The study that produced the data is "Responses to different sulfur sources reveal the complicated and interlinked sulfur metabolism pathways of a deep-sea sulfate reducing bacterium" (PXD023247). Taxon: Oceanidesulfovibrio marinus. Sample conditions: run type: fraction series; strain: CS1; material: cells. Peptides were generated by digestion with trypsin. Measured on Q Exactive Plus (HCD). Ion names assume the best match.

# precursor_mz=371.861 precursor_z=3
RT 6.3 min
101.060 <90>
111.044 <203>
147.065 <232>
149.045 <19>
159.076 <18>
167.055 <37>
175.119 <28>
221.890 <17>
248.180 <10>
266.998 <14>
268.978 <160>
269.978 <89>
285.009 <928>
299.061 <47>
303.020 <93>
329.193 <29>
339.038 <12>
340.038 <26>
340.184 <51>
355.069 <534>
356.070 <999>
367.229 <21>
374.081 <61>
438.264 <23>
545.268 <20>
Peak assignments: 175.119 is y1, 329.193 is y3, 367.229 is b1, 438.264 is b2, 545.268 is y5
Possible sequences:
1. [TMT6plex]-HAMSEPGR	90%
Modified residues: a TMT 6/10/11-plex tag on the N-terminus; Theoretical neutral mass: 1112.5600 Da; Share of listed intensity explained: 3%; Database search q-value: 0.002; Protein's organism: Oceanidesulfovibrio marinus; Measured neutral mass: 1112.561 Da; Residues whose order the peaks leave open: S4-E5, P6-G7